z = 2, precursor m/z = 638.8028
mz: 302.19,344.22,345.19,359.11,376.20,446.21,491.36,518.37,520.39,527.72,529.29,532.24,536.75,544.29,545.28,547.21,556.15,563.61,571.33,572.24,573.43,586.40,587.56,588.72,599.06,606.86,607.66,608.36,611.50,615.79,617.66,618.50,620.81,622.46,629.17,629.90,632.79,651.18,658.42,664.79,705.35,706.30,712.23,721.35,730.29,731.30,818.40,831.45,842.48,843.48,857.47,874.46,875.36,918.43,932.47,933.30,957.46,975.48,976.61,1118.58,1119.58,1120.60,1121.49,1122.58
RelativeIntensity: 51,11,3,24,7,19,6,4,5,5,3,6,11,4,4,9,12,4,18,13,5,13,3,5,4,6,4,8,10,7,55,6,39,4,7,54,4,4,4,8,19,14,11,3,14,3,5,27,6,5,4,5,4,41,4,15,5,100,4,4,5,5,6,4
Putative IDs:
1) [TMT6plex]-NPDSSTSGPW (prob. 0.99)
Modified residues: a TMT 6/10/11-plex tag on the N-terminus
Chemical formula: C52[13C]4H82N13[15N]O20
Error: -1.9 ppm
Intensity explained: 51%
Precursor neutral mass: 1275.591 Da
Assignments: {"302.19": "y2", "344.22": "b1", "359.11": "y3", "446.21": "y4", "529.29": "y5-H2O", "547.21": "y5", "556.15": "b3", "629.90": "precursor-H2O^2+", "721.35": "y7", "730.29": "b5", "731.30": "b5 iso1", "818.40": "y8-H2O", "831.45": "b6", "918.43": "b7", "933.30": "y9", "957.46": "b8-H2O", "975.48": "b8", "976.61": "b8 iso1"}

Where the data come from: Source organism: Rattus norvegicus. Digestion: trypsin. Mass spectrometer Orbitrap Fusion Lumos, fragmentation CID. MS2 resolution: low (0.5 m/z tolerance).